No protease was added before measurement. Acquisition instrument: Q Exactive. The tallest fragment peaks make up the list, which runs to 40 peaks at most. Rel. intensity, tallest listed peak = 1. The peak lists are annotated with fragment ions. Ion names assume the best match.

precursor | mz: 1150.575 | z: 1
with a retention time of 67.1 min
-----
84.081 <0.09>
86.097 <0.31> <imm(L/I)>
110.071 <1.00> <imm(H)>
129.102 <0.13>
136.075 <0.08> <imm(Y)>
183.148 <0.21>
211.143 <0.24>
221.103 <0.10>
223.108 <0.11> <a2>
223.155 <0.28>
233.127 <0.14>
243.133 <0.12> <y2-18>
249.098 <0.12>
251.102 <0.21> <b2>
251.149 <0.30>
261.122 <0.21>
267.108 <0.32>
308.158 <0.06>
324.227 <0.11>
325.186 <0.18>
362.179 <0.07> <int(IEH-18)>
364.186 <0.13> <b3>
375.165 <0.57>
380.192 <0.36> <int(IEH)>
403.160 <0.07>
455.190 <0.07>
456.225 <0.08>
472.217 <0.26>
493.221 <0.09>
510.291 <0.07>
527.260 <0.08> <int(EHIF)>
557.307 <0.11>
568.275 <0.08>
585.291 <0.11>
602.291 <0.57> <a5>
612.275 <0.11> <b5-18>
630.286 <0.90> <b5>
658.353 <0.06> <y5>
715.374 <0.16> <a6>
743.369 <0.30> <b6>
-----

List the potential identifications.
SYIEHIFEI
Estimated confidence: 99%

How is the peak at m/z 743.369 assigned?
m/z 743.369 is identified as b6, representing the first 6 residues (SYIEHI), charge 1+.

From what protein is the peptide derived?
Astrocytic phosphoprotein PEA-15 (PEA15, Q15121), residues 61 to 69.